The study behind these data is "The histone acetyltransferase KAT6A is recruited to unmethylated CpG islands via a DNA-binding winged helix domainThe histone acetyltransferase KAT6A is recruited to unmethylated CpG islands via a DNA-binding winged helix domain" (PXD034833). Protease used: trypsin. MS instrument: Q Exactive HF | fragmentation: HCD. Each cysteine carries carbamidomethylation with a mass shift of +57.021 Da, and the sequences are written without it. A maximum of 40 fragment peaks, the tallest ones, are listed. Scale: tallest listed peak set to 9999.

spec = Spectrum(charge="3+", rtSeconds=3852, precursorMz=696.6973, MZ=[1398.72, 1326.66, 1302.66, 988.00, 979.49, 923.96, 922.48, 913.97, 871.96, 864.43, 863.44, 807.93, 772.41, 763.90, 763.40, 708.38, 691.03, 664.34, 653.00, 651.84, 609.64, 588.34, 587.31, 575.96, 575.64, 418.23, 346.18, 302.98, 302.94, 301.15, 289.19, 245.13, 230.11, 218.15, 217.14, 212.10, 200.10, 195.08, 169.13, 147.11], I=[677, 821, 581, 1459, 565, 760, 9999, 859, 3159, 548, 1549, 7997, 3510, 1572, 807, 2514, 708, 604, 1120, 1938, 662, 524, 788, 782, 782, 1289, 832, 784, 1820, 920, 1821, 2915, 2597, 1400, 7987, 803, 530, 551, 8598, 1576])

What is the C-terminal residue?
K, lysine.

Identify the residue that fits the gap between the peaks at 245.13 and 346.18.
The interval measures 101.05 and matches threonine (T), residue mass 101.05.

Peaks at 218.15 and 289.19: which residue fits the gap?
Spacing 71.04 -> alanine (A), residue mass 71.04.

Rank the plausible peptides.
LMTQAQLEEATRQAVEAAK
Confidence: very strong, 99%

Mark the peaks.
147.11: y1 | 218.15: y2 | 289.19: y3 | 418.23: y4 | 588.34: y6 | 587.31: y11^2 | 1302.66: y12 | 651.84: y12^2 | 708.38: y13^2 | 772.41: y14^2 | 807.93: y15^2 | 871.96: y16^2 | 922.48: y17^2 | 988.00: y18^2 | 245.13: b2 | 346.18: b3 | 1398.72: y13-NH3 | 763.40: y14-H2O^2 | 763.90: y14-NH3^2 | 863.44: y16-NH3^2 | 913.97: y17-NH3^2 | 979.49: y18-NH3^2 | 217.14: a2 | 691.03: precursor-NH3^3 | 200.10: QA internal | 212.10: TQ-H2O internal | 230.11: TQ internal | 301.15: TQA internal